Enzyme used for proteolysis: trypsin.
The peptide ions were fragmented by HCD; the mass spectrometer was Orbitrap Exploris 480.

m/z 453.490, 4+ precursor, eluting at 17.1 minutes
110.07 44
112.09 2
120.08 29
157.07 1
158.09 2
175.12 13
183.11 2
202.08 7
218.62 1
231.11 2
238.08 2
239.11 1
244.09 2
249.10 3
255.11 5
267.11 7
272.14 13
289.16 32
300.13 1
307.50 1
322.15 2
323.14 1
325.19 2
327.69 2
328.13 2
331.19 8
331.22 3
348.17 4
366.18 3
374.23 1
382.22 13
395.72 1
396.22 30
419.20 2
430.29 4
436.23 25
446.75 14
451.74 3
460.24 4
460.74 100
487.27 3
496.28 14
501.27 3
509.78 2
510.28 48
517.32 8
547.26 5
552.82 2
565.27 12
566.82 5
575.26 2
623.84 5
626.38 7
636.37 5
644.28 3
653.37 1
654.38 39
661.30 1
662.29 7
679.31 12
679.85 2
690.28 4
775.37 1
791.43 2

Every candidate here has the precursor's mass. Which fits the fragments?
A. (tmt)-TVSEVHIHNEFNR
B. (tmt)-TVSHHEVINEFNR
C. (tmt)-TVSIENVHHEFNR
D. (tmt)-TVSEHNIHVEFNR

B - (tmt)-TVSHHEVINEFNR.

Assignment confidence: firm, 99%
Ions assigned: 110.07 (immonium H) | 112.09 (immonium R-17) | 120.08 (immonium F) | 158.09 (y1-17) | 175.12 (y1) | 218.62 (y3^2+) | 239.11 (internal-HE-28) | 244.09 (internal-NE) | 249.10 (internal-HE-18) | 267.11 (internal-HE) | 272.14 (y2-17) | 289.16 (y2) | 307.50 (b6^3+) | 327.69 (b4^2+) | 331.22 (b1) | 348.17 (internal-HEV-18) | 366.18 (internal-HEV) | 396.22 (b5^2+) | 419.20 (y3-17) | 430.29 (b2) | 436.23 (y3) | 451.74 (b6-18^2+) | 460.74 (b6^2+) | 501.27 (b7-18^2+) | 510.28 (b7^2+) | 517.32 (b3) | 547.26 (y4-18) | 565.27 (y4) | 566.82 (b8^2+) | 623.84 (b9^2+) | 626.38 (a4) | 636.37 (b4-18) | 654.38 (b4) | 661.30 (y5-18) | 662.29 (y5-17) | 679.31 (y5) | 679.85 (b10-17^2+) | 775.37 (y6-17) | 791.43 (b5)